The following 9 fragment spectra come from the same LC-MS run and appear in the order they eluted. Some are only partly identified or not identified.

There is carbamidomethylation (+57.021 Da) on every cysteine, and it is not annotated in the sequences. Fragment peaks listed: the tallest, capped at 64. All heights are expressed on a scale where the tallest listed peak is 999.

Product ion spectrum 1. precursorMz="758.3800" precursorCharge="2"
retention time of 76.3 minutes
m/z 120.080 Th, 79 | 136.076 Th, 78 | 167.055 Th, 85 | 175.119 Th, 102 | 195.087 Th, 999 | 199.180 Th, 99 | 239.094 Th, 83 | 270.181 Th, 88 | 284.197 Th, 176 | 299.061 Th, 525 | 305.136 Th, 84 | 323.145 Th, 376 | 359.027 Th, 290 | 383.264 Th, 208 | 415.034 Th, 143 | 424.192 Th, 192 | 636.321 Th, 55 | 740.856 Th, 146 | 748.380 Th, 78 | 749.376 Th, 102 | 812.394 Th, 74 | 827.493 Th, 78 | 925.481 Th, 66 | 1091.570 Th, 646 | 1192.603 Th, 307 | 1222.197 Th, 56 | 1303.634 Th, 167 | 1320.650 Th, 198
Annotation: 175.119 y1; 1091.570 y10; 1192.603 y11; 195.087 b2; 323.145 b3; 424.192 b4; 1303.634 y12-NH3; 305.136 b3-H2O; 120.080 imm(F)
Putative peptide: GHQTPAAFLQMASR as its M+1 isotope
P(correct): 90%

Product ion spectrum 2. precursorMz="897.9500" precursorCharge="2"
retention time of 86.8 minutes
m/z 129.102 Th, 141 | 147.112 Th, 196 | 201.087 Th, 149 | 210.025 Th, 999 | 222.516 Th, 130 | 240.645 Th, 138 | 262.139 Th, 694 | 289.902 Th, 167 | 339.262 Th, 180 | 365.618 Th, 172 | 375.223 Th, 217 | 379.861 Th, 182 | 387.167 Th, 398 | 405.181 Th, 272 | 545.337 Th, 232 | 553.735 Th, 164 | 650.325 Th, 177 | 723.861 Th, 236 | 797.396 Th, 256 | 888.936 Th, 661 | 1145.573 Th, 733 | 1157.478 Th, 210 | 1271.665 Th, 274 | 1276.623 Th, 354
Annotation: 147.112 y1; 262.139 y2; 375.223 y3; 545.337 y5; 1145.573 y10; 1276.623 y11; 723.861 y13 2+; 797.396 y14 2+; 201.087 b2; 405.181 b4; 129.102 y1-H2O; 387.167 b4-H2O; 888.936 prec-NH3 2+
Putative peptide: EAFGIMDQNKDGIIDK as its M+1 isotope
P(correct): 99%

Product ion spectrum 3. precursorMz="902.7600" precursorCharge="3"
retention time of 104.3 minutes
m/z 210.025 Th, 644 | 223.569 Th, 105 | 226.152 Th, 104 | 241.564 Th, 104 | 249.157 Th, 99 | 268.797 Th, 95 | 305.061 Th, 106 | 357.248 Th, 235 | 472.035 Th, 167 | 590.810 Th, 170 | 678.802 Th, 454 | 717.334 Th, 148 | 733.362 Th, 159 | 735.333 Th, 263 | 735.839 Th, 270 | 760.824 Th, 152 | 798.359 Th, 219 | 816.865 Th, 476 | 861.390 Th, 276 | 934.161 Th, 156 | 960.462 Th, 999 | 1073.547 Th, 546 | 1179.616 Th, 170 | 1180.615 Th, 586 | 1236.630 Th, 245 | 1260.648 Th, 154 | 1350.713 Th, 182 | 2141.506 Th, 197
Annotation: 357.248 y3; 861.390 y7; 960.462 y8; 1073.547 y9; 1236.630 y10; 798.359 b7; 678.802 b12 2+; 735.333 b13 2+; 816.865 b14 2+; 735.839 b13 2+ M+1
Putative peptide: YGTNPHQKDDAELYIVEDEMPIK as its M+1 isotope
P(correct): 90%

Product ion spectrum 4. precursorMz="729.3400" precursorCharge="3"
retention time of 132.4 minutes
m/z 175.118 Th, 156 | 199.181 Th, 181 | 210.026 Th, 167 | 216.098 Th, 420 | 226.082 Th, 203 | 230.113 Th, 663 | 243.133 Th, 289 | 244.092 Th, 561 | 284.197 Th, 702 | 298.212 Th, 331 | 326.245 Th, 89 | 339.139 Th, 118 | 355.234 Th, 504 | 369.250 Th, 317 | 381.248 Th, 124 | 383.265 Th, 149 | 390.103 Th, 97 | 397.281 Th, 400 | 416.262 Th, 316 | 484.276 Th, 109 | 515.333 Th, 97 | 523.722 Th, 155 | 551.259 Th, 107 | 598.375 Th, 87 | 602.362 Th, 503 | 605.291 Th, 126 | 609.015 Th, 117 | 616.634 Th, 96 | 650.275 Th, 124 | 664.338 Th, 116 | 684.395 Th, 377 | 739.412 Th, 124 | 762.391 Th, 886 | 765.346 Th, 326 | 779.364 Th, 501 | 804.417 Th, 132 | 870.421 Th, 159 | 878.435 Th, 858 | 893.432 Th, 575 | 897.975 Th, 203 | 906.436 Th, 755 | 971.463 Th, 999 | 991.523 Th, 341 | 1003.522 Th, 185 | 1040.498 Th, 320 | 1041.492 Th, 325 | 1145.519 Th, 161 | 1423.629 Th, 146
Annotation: 175.118 y1; 416.262 y3; 515.333 y4; 602.362 y5; 762.391 y6; 893.432 y7; 1040.498 y8; 870.421 y14 2+; 971.463 y16 2+; 244.092 b2; 523.722 b9 2+; 1145.519 b10; 1423.629 b12; 226.082 b2-H2O; 216.098 a2; 1041.492 y8 M+1
Putative peptide: NEMASRPMEVFMCSVLQR as its M+1 isotope
P(correct): 99%

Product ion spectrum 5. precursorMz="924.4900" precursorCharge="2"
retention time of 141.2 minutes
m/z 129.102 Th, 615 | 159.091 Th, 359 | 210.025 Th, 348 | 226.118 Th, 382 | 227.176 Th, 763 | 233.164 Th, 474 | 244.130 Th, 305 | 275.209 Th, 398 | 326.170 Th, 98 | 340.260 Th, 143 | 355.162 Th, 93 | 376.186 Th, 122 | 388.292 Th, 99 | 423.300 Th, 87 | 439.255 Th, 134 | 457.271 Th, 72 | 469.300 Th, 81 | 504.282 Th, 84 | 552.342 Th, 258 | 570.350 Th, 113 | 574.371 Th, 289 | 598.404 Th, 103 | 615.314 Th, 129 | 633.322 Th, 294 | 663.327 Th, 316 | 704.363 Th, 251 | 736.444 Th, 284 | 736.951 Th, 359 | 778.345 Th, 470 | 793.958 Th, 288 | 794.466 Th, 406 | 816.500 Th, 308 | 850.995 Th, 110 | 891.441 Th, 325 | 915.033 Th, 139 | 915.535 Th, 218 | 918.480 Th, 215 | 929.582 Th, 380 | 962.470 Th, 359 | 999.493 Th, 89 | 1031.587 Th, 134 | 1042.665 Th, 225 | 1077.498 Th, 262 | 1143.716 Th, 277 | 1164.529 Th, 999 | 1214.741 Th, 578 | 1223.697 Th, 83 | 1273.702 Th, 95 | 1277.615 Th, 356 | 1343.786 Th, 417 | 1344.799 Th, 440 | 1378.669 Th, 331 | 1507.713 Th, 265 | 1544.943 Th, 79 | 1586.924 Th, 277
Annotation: 663.327 y5; 778.345 y6; 891.441 y7; 962.470 y8; 1077.498 y9; 1164.529 y10; 1277.615 y11; 1378.669 y12; 1507.713 y13; 227.176 b2; 340.260 b3; 469.300 b4; 570.350 b5; 552.342 b5-H2O
Putative peptide: ILIETLSDAIDCQVTR as its M+1 isotope
P(correct): 99%

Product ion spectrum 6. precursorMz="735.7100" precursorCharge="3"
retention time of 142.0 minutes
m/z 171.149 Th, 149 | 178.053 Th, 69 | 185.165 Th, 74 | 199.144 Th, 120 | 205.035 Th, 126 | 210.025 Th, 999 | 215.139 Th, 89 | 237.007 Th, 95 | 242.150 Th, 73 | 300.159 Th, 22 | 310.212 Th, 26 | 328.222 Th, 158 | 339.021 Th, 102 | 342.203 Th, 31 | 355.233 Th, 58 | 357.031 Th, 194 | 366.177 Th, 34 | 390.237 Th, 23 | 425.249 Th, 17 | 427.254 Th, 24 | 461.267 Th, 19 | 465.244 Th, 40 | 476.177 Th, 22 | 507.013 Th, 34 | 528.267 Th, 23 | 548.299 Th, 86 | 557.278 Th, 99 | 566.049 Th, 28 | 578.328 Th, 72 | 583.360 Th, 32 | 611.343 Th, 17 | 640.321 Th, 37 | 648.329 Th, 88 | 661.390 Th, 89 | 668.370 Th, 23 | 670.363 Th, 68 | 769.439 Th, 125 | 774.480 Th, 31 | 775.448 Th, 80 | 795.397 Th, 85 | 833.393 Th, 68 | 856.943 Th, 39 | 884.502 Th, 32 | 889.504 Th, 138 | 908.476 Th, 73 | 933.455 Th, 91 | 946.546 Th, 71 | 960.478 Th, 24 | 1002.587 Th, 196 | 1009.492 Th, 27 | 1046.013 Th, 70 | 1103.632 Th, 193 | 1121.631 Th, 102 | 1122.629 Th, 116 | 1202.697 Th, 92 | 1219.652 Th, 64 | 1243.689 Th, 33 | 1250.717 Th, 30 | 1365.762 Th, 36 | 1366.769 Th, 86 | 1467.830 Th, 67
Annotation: 390.237 y3; 461.267 y4; 548.299 y5; 661.390 y6; 774.480 y7; 889.504 y8; 1002.587 y9; 1103.632 y10; 1202.697 y11; 1365.762 y12; 856.943 y15 2+; 1046.013 y19 2+; 1366.769 y12 M+1
Putative peptide: IGGTYDMTYVTLDILSAKDK as its M+1 isotope
P(correct): 99%

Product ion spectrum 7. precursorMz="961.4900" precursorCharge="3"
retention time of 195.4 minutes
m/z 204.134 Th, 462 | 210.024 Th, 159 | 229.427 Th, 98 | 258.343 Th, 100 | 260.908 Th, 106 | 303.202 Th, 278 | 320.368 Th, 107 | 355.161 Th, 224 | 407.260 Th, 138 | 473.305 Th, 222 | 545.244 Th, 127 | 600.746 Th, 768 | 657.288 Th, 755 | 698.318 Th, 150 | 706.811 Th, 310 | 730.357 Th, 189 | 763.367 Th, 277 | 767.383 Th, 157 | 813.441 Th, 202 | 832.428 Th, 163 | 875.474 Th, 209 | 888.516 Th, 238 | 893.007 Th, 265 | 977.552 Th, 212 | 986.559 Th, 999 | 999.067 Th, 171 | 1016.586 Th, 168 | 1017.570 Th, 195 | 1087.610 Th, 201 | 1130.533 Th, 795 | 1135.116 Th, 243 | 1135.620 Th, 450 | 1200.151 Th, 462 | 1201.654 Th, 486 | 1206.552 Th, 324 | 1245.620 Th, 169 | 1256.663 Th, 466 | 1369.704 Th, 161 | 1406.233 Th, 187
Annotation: 407.260 y3; 204.134 y3 2+; 1130.533 y9; 600.746 b11 2+; 657.288 b12 2+; 706.811 b13 2+; 763.367 b14 2+; 698.318 b13-NH3 2+
Putative peptide: NAADDRDAENQLVLLLGFDQFEFIK as its M+1 isotope
P(correct): 70%

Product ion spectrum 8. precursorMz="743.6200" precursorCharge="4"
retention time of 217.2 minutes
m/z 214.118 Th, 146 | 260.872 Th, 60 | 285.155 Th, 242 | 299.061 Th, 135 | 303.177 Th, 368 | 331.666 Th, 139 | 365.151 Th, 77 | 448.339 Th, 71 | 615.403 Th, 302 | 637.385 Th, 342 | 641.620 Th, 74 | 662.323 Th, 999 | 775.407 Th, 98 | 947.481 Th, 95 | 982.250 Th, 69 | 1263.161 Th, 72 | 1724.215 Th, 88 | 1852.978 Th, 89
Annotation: 303.177 y2; 662.323 y5; 331.666 y5 2+; 775.407 y6; 214.118 b2; 285.155 b3
Putative peptide: NVAIYSGFDVLCHALESFTALPFDQR as its M+1 isotope
P(correct): 60%

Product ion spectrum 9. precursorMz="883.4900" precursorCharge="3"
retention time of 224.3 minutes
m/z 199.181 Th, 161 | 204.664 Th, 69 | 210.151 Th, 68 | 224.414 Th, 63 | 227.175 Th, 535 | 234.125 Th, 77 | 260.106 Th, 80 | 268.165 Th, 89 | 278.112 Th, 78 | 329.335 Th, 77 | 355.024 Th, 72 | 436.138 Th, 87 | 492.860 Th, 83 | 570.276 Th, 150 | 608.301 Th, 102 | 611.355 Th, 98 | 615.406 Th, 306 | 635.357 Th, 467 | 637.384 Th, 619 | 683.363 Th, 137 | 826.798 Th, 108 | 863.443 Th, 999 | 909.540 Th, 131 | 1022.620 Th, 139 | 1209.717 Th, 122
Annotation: 635.357 y5; 863.443 y7; 227.175 b2; 909.540 b9; 1022.620 b10; 199.181 a2; 260.106 int MQ; 278.112 int YN; 570.276 int PMPML
Putative peptide: ILLPSSALNLLMQYNIPMPMLFK as its M+1 isotope
P(correct): 55%

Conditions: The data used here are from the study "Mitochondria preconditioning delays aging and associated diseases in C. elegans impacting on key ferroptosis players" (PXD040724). The origin of the sample is Caenorhabditis elegans. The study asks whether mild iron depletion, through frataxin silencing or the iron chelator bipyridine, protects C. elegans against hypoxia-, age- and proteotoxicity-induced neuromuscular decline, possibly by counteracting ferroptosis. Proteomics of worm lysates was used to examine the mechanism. Recorded for this sample: material: whole worms; extract: tryptic digest of worm lysate. Protease: trypsin. Acquisition instrument: Q Exactive.